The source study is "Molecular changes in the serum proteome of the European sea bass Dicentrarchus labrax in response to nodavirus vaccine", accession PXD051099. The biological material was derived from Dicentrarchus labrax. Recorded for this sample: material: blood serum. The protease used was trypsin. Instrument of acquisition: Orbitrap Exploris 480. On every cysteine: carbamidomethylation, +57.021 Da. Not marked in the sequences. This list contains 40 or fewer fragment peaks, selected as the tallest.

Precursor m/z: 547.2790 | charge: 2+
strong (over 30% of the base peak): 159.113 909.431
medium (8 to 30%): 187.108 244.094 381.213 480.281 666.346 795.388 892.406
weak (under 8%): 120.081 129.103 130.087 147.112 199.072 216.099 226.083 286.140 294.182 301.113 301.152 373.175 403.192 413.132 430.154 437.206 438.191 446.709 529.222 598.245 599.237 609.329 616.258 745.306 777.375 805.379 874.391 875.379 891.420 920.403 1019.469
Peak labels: 159.113 VS-28 internal; 909.431 y8; 666.346 y6; 187.108 VS internal; 381.213 y3; 795.388 y7; 892.406 y8-17; 480.281 y4; 244.094 NE internal; 147.112 y1; 294.182 y2; 216.099 NE-28 internal; 430.154 NEGE internal; 777.375 y7-18; 226.083 NE-18 internal; 129.103 y1-18; 609.329 y5; 891.420 y8-18; 130.087 y1-17; 446.709 y8-17^2; 301.113 NEG internal; 286.140 GEV internal; 120.081 immonium F
Likeliest peptide: ALNEGEVSFK (confidence 99%)
Mods: none | Formula: C48H76N12O17 | Backbone bonds with an ion: 8 of 9 | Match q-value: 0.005 | Order taken from the database: A1-L2